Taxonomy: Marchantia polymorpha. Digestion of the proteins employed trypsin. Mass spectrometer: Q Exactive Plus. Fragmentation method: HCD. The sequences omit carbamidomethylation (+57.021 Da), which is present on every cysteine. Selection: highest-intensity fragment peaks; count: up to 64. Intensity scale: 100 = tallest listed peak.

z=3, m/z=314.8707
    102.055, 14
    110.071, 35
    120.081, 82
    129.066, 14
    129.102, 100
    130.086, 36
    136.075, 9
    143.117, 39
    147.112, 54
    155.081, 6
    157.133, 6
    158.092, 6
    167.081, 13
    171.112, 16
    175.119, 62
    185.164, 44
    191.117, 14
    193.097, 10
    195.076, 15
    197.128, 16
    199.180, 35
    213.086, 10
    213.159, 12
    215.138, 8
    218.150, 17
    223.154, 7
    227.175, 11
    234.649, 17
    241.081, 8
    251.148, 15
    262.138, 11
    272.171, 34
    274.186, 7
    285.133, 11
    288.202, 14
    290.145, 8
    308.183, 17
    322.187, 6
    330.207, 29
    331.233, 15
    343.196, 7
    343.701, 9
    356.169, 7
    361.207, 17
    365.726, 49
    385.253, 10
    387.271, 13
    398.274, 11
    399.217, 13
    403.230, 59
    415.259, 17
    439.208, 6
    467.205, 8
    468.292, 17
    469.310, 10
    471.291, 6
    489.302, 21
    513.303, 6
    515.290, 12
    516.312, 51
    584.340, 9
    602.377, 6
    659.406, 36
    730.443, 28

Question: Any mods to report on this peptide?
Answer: The answer is no.

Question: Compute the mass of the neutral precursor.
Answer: Neutral mass: 941.590 Da; formula: (m/z − 1.00728) × 3.

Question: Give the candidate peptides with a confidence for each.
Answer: IVAGIKVDK
Probability: 0.99

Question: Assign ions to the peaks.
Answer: 129.102 [y1-H2O+], 130.086 [y1-NH3+], 147.112 [y1+], 185.164 [a2+], 213.159 [b2+], 262.138 [y2+], 330.207 [y6++], 343.196 [y3-H2O+], 361.207 [y3+], 365.726 [y7++], 398.274 [internal GIKV], 415.259 [y8++], 471.291 [y4-H2O+], 489.302 [y4+], 659.406 [y6+], 730.443 [y7+]

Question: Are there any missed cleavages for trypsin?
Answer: Missed cleavage count: 1; located after K6.

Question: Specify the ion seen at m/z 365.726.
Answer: m/z 365.726 corresponds to y7++, i.e. the last 7 residues (AGIKVDK), charge 2+.